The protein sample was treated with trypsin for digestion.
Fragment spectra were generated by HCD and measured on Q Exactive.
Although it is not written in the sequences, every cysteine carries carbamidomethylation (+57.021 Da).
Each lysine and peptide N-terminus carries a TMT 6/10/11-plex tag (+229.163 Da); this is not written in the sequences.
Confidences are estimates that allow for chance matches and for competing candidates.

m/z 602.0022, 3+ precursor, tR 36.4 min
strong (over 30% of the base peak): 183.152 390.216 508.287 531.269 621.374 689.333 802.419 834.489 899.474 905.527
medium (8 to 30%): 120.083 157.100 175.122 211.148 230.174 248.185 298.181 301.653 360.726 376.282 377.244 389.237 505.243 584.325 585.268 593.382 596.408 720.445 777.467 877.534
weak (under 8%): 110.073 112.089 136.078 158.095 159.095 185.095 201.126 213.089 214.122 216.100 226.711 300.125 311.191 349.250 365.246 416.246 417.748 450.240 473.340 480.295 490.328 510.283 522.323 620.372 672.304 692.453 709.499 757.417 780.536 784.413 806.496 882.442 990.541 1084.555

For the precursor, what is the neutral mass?
1802.985 Da, the result of (m/z minus 1.00728) times 3.

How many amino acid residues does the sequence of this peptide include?
The peptide is 15 residues long.

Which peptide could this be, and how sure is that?
#1 FMLVGGAPLSPDSQR [99%]

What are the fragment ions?
112.089,imm R-NH3
120.083,imm F
157.100,internal VG
158.095,y1-NH3+
175.122,y1+
183.152,internal PL-CO
185.095,internal SP
201.126,internal LS
211.148,internal PL
213.089,internal PD
214.122,internal VGG
216.100,internal SQ
230.174,tag ion
298.181,internal PLS
300.125,internal SPD
301.653,y5++
349.250,a1+
377.244,b1+
390.216,y3+
450.240,y8++
480.295,a2+
505.243,y4+
508.287,b2+
585.268,y5-NH3+
593.382,a3+
621.374,b3+
672.304,y6-NH3+
689.333,y6+
692.453,a4+
720.445,b4+
777.467,b5+
784.413,y7-H2O+
802.419,y7+
806.496,a6+
834.489,b6+
877.534,a7+
882.442,y8-NH3+
899.474,y8+
905.527,b7+
1084.555,y11+

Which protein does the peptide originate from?
Long chain acyl-CoA synthetase 8 (LACS8, Q9SJD4), residues 448 to 462; it is shared, with other genes numbering 2.